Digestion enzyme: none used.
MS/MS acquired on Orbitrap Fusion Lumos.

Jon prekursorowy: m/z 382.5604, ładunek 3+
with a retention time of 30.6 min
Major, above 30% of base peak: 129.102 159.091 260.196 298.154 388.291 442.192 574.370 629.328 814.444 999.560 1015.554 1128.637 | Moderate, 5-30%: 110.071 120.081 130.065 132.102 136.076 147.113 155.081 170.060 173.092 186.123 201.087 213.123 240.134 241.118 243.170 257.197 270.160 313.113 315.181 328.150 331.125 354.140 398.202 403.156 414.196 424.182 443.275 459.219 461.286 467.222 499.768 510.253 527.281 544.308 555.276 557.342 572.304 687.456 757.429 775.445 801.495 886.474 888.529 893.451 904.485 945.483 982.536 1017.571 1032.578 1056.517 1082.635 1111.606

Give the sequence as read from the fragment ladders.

With m/z 382.5604 and charge 3+, the precursor has a neutral mass of 1144.659 Da.

From a start of water plus a proton (19.018), the y ions read from the C-terminal end:
y1 132.102: +113.084 = L/I
y2 260.196: +128.094 = K
y3 388.291: +128.095 = K
y4 574.370: +186.079 = W
y5 687.456: +113.086 = L/I
y6 801.495: +114.039 = N
y7 888.529: +87.034 = S
y8 1017.571: +129.042 = E
Step from the final y ion to the whole peptide (MH+): 128.10 = K

b ladder, read from the N-terminal end, beginning with a proton (1.007):
b ion 459.219: +458.212 = a gap of unknown composition
b ion 572.304: +113.085 = L/I
b ion 886.474: +314.170 = a gap consistent with K + W
From the final b ion to the full peptide (MH+, water subtracted): 241.18 = a gap consistent with K + L/I

The matched peptide reads KESNIWKKL and has a calculated mass of 1144.660 Da. Note that the steps do not separate L from I.

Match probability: 99%
Peak assignments:
132.10,y1+
159.09,W immonium
173.09,b3++
240.13,b2-H2O+
241.12,b2-NH3+
243.17,y2-NH3+
257.20,int(KK)
260.20,y2+
313.11,int(ESN-H2O)
315.18,int(WK)
328.15,b3-NH3+
331.13,int(ESN)
388.29,y3+
442.19,b4-NH3+
443.28,int(WKK)
459.22,b4+
544.31,a5+
555.28,b5-NH3+
557.34,y4-NH3+
572.30,b5+
574.37,y4+
687.46,y5+
801.50,y6+
886.47,b7+
888.53,y7+
999.56,y8-H2O+
1017.57,y8+